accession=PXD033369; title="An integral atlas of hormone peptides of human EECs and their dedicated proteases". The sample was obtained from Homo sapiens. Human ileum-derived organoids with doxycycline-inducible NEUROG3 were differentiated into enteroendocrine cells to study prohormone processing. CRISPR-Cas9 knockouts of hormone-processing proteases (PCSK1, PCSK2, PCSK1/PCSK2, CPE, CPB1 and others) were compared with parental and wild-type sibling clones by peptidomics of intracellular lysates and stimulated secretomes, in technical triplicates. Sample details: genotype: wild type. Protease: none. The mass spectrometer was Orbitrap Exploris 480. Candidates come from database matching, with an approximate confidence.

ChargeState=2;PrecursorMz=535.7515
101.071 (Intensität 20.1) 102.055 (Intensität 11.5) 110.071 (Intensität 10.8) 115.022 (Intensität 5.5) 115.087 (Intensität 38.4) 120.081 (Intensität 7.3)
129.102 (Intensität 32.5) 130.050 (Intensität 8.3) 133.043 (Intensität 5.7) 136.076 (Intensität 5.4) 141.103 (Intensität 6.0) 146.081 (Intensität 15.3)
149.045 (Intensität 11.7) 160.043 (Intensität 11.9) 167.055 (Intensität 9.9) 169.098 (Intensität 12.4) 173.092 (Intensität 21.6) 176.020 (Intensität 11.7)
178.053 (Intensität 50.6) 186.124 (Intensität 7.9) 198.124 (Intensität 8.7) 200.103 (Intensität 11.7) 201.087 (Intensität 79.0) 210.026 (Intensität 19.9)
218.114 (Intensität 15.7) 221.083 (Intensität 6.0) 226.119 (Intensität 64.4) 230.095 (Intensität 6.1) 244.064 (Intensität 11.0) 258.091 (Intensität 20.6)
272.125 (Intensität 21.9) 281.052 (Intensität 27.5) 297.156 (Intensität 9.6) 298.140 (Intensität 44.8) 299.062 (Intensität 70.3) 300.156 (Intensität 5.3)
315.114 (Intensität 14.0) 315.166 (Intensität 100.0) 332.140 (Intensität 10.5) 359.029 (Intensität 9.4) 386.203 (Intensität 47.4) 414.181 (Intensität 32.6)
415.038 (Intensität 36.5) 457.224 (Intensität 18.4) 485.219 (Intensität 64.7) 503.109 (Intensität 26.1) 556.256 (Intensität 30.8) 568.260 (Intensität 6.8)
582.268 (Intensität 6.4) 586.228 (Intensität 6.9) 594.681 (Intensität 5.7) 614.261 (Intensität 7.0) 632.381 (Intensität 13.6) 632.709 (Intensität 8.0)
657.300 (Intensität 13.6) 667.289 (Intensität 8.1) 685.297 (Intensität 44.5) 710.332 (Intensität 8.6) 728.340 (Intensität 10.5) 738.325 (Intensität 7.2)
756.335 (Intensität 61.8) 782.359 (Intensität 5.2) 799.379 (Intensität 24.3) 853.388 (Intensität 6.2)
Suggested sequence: AEAPC[Carbamidomethyl]GVAPQA, probability 0.99
Modifications: carbamidomethylation on C5 | Matched intensity: 51% | Bonds covered: 6 of 10 | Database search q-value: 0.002 | From protein: Prostasin (PRSS8, Q16651) | Protein positions: 33-43 | Protein's organism: Homo sapiens
Annotated peaks:
218.114	y2+
315.166	y3+
386.203	y4+
799.379	y8+
201.087	b2+
272.125	b3+
586.228	b6+
685.297	b7+
756.335	b8+
853.388	b9+
200.103	y2-H2O+
297.156	y3-H2O+
298.140	y3-NH3+
667.289	b7-H2O+
738.325	b8-H2O+
173.092	a2+
657.300	a7+
728.340	a8+
315.114	internal PC[Carbamidomethyl]G
414.181	internal PC[Carbamidomethyl]GV
485.219	internal PC[Carbamidomethyl]GVA
582.268	internal PC[Carbamidomethyl]GVAP
101.071	imm(Q)
102.055	imm(E)
133.043	imm(C(cam))